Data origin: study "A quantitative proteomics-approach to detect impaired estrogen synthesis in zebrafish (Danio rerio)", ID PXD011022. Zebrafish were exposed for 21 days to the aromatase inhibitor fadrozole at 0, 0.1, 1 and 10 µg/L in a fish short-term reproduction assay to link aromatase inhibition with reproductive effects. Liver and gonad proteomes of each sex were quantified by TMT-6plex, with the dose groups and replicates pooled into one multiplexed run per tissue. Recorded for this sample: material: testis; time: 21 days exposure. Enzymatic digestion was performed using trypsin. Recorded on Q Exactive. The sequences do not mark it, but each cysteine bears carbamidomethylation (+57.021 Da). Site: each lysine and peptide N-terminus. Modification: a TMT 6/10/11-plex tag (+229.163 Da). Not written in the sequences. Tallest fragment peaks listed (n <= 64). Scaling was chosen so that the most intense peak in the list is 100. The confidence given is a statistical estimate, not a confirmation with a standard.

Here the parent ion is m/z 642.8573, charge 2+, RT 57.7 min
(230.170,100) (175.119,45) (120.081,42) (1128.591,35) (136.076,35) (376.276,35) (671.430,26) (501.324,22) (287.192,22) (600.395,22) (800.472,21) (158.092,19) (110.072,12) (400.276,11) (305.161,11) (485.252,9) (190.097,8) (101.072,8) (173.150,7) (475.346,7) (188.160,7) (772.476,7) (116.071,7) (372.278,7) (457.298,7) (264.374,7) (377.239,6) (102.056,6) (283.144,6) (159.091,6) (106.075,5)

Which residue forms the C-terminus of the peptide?
That is arginine (R).

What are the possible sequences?
1) GLTVAEYFR, 99%

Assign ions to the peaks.
175.12 (y1); 485.25 (y3); 287.19 (b1); 400.28 (b2); 501.32 (b3); 600.40 (b4); 671.43 (b5); 800.47 (b6); 158.09 (y1-NH3); 305.16 (y2-NH3); 372.28 (a2); 772.48 (a6); 102.06 (imm(E)); 120.08 (imm(F)); 136.08 (imm(Y)); 230.17 (whole tag)

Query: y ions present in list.
y1 and y3.

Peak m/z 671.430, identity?
The m/z 671.430 peak is b5, meaning the first 5 residues (GLTVA), charge 1+.